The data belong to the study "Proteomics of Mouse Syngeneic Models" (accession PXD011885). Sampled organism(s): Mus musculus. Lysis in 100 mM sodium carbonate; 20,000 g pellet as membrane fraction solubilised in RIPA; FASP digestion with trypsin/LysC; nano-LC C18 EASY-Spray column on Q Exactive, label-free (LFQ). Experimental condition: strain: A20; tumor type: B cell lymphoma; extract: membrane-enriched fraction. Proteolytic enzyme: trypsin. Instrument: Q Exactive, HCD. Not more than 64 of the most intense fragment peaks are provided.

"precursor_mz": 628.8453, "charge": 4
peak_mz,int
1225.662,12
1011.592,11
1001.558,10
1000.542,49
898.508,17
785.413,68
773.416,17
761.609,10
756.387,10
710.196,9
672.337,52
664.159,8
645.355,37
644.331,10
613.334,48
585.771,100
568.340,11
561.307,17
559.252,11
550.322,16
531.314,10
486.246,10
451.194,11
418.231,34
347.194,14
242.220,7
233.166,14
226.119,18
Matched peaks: internal-PQ at 226.119, y3 at 347.194, y4 at 418.231, y5 at 531.314, internal-PEFGQ at 559.252, y12²⁺ at 613.334, y6 at 645.355, b6 at 672.337, y7-NH3 at 756.387, y7 at 773.416, b7 at 785.413, b8 at 898.508, y10 at 1000.542, b9 at 1011.592, y12 at 1225.662
Hits: {"LPEFGQLILFEPQGGLQNIAAEK": "99%"}
Modifications: none
Precursor mass error: +5.9 ppm
Share of listed intensity explained: 64%
Cleavages seen: 11 of 22
Precursor neutral mass: 2511.352 Da
Residues whose order the peaks leave open: L1-Q6, F10-E11, P12-Q13, G14-L16, A21-K23